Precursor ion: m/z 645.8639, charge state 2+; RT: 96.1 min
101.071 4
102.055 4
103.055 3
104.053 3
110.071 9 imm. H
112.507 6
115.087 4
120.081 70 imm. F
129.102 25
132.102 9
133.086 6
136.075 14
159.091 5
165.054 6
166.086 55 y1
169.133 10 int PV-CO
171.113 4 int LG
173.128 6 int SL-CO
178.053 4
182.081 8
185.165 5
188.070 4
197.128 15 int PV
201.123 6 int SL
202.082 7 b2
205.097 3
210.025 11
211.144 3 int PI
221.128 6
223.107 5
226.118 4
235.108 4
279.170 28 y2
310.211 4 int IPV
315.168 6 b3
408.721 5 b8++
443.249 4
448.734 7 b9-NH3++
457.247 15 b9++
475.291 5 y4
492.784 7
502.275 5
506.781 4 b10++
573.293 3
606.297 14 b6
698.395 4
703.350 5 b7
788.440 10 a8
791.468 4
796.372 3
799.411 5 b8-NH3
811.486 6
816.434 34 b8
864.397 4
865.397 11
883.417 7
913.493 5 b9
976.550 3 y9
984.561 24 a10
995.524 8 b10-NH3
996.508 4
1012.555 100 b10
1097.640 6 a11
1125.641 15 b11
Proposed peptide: NSLGPHPIPVIF
Conf.: almost certain, 99%
Not ruled out: none
Theoretical neutral mass: 1289.7132 Da; Mass error: +0.0 ppm; Protein match: Exostosin-like 2 (EXTL2, Q9UBQ6); Protein positions: 112-123

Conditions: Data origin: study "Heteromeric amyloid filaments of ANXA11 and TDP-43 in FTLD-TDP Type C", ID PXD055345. The sample derives from Homo sapiens. The sample: material: prefrontal cortex, sarkosyl-insoluble filament extract; clinical group: FTLD-TDP type C; extract: sarkosyl-insoluble, chymotrypsin digest; fraction: 2. Proteins were cut into peptides with chymotrypsin. The fragmentation method was HCD, and the measurements were made on Q Exactive Plus.